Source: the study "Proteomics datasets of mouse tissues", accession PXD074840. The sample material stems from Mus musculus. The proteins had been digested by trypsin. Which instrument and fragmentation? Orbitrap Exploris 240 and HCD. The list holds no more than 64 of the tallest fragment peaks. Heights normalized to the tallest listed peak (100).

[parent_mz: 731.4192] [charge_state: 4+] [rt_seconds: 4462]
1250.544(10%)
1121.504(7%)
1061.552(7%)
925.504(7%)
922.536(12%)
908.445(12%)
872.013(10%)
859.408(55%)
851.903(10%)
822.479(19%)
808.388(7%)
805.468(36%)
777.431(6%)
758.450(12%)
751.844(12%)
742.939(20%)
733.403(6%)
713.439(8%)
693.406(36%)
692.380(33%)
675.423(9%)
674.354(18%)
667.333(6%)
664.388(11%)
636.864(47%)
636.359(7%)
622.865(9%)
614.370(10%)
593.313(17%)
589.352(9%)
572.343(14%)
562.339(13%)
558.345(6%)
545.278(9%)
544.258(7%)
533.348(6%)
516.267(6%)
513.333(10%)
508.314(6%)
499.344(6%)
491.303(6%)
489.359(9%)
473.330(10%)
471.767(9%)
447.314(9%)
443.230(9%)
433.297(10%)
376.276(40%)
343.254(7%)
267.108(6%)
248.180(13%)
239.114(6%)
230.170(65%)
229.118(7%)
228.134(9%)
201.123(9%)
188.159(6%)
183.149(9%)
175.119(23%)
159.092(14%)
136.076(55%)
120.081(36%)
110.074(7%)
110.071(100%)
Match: [TMT6plex]-GFGDLK[TMT6plex]TPAGLQVLNDYLADK[TMT6plex] (prob. 90%)
Error: +0.2 ppm
Explained intensity: 28%
Backbone bonds with an ion: 8 of 20
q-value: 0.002
Order not fixed by the main ion series: G1-T7, P8-L11, L14-Y17
Peak assignments: y1 376.276; y2 491.303; y3 562.339; y4 675.423; b7 2+ 589.352; b11 2+ 758.450; b12 2+ 822.479; b13 2+ 872.013; b9-H2O 2+ 664.388; imm. F 120.081; imm. Y 136.076; cleaved tag 230.170